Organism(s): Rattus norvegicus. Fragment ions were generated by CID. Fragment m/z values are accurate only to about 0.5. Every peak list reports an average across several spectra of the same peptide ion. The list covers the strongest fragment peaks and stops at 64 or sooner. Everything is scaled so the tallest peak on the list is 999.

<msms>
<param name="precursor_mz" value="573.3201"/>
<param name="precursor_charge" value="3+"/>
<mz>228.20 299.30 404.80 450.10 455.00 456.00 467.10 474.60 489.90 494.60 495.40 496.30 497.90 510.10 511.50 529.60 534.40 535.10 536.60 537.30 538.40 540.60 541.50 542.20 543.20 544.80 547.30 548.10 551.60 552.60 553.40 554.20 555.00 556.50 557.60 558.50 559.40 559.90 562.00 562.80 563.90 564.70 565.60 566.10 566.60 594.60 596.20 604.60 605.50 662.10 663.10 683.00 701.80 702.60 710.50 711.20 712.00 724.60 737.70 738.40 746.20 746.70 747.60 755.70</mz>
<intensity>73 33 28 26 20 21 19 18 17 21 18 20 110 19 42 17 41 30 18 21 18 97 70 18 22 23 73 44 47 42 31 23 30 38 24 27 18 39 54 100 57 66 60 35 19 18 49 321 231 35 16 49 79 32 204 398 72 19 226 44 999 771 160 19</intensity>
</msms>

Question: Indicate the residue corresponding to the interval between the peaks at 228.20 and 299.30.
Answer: The gap comes to 71.10. The residue that fits is alanine (A), residue mass 71.04.

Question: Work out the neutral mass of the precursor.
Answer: (m/z − 1.00728) × 3 = 1716.938 Da.

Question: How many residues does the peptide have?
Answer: A total of 15 residues.

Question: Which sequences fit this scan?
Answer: VKAPDNRETLGHKPR - 0.99

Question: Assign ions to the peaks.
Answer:
ion	m/z
y4	537.30
y7++	404.80
y10++	604.60
y12++	710.50
y13++	746.20
y14+++	540.60
b2	228.20
b3	299.30
b10++	562.80
y13-NH3++	737.70